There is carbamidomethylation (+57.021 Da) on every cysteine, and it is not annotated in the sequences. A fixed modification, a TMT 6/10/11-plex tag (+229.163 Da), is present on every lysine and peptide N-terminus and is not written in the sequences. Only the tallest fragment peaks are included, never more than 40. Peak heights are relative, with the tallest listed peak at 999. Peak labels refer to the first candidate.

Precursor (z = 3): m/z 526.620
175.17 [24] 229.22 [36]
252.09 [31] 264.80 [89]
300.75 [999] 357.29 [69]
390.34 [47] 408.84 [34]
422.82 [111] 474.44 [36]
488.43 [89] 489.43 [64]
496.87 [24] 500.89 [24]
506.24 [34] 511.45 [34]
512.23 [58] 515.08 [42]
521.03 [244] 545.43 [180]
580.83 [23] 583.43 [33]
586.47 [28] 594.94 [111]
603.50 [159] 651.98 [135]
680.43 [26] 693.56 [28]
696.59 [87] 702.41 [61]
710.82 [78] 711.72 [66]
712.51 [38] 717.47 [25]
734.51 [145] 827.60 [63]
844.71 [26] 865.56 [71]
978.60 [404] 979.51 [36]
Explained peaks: b3²⁺ 300.75, y8 978.60, p-H2O³⁺ 521.03, b7²⁺ 545.43, y5 603.50, y6 734.51, b9²⁺ 651.98, b5²⁺ 422.82, b8²⁺ 594.94, b6²⁺ 488.43, b4-NH3 696.59, y7 865.56, b5-NH3 827.60, b10²⁺ 702.41, y3 390.34, y8 isotope 979.51, b3-NH3 583.43, b10-H2O²⁺ 693.56, b5 844.71, y6-NH3 717.47, y1 175.17
Sequence: RVDLMMNVNTR - 99%
Chemical formula: C62[13C]4H117N20[15N]O19S2
Calculated monoisotopic mass: 1576.8381 Da
Intensity explained: 79%
Bonds covered: 8 of 10
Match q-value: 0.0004
Observed mass: 1576.838 Da

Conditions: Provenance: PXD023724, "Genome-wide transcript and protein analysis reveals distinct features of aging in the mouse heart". Sample: Mus musculus. Conditions of this sample: strain: Diversity Outbred; material: heart; mixed in run: 10 mice of ages 6, 12 and 18 months, both sexes. The peptides come from proteins digested with trypsin. The instrument was Orbitrap Fusion, and the fragmentation method was CID. Fragment tolerance: 0.5 m/z.